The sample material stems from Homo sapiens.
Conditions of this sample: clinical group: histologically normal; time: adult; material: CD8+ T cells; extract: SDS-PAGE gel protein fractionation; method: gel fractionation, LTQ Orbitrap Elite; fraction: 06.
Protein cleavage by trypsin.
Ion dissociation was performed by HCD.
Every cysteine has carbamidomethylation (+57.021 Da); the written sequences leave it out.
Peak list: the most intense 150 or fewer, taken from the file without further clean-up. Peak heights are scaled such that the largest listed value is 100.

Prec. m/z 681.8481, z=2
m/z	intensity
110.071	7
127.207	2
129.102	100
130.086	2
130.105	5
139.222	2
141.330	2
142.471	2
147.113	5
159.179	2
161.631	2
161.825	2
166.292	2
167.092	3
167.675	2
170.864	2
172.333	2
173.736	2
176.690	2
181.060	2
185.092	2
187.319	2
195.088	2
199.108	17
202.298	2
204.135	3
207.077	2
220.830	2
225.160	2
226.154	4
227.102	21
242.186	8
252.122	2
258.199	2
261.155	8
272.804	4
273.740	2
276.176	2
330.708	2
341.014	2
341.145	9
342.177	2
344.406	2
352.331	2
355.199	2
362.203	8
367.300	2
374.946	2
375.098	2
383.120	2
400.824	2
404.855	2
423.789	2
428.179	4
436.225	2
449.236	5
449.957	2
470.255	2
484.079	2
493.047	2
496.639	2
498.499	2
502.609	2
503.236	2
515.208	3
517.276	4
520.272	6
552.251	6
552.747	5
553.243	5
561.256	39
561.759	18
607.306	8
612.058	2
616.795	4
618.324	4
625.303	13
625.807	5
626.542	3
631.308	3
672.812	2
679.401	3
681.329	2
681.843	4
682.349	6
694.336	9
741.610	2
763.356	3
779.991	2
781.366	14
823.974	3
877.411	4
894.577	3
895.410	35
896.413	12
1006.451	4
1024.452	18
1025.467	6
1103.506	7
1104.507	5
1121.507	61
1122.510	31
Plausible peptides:
- IKPENSSSASTGGK 0.99
Formula: C55H95N17O23
Calculated mass: 1361.6787 Da
Mass error: +2.2 ppm
Share of listed intensity explained: 75%
Backbone bonds with an ion: 13 of 13
From protein: Cytospin-A (SPECC1L, Q69YQ0)
Residues whose order the peaks leave open: none
Ions assigned: y1-H2O at 129.10, y12 at 1121.51, y12 2+ at 561.26, y10 at 895.41, y12 isotope at 1122.51, internal PE at 227.10, y12 2+ isotope at 561.76, y11 at 1024.45, internal PE-CO at 199.11, y9 at 781.37, y13 2+ at 625.30, y10 isotope at 896.41, y8 at 694.34, internal PEN at 341.15, b2 at 242.19, y4 at 362.20, y3 at 261.16, y7 at 607.31, y12-H2O 2+ at 552.25, parent 2+ isotope at 682.35, y6 at 520.27, y1 at 147.11, y13 2+ isotope at 625.81, y5 at 449.24, y1-H2O isotope at 130.11, y11-H2O at 1006.45, parent 2+ at 681.84, y13-NH3 2+ at 616.80, internal KP at 226.15, internal PENS at 428.18, y9-H2O at 763.36, y2 at 204.14, internal PENSS at 515.21, b2-NH3 at 225.16, y1-NH3 at 130.09, internal KPE at 355.20